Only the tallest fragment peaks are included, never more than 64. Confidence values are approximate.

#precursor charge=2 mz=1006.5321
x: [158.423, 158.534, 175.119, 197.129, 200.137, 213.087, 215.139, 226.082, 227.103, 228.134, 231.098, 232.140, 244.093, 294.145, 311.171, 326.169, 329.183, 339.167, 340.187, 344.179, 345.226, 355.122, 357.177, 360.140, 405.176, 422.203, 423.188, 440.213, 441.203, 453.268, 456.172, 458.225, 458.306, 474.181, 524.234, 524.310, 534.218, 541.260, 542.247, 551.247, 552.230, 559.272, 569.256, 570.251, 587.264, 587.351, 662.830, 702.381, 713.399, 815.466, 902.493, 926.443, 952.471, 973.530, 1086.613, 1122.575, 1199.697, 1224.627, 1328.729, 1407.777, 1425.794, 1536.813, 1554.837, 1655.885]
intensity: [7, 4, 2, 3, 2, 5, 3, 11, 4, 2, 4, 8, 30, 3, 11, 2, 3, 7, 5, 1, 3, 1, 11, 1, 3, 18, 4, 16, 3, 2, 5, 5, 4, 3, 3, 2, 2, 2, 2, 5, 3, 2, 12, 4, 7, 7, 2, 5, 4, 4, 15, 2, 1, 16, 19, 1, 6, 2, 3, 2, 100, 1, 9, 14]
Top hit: ENITEPEILASLDELIGR (0.99)
Chemical formula: C87H146N22O32
Explained intensity: 80%
Cleavages seen: 16 of 17
Measured neutral mass: 2011.050 Da
Interpreted peaks: y1 at 175.119 | int. IT-18 at 197.129 | int. NI-28 at 200.137 | int. TE-18 at 213.087 | int. IT at 215.139 | b2-18 at 226.082 | int. EP at 227.103 | int. NI at 228.134 | int. TE at 231.098 | y2 at 232.140 | b2 at 244.093 | int. ITE-18 at 326.169 | a3 at 329.183 | b3-18 at 339.167 | int. PEI at 340.187 | int. ITE at 344.179 | y3 at 345.226 | b3 at 357.177 | b4-18 at 440.213 | int. PEIL at 453.268 | b4 at 458.225 | y4 at 458.306 | int. PEILA at 524.310 | a5 at 559.272 | b5-18 at 569.256 | b5 at 587.264 | y5 at 587.351 | y6 at 702.381 | y13(2+) at 713.399 | y7 at 815.466 | y8 at 902.493 | b8 at 926.443 | y9 at 973.530 | y10 at 1086.613 | y11 at 1199.697 | y12 at 1328.729 | y13-18 at 1407.777 | y13 at 1425.794 | y14-18 at 1536.813 | y14 at 1554.837 | y15 at 1655.885

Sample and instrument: The sample analysed here came from Escherichia coli. Experimental condition: strain: K-12; material: cell pellet; medium: M9 minimal medium with glucose. Enzyme: trypsin. MS2 spectra: HCD, acquired on Q Exactive Plus.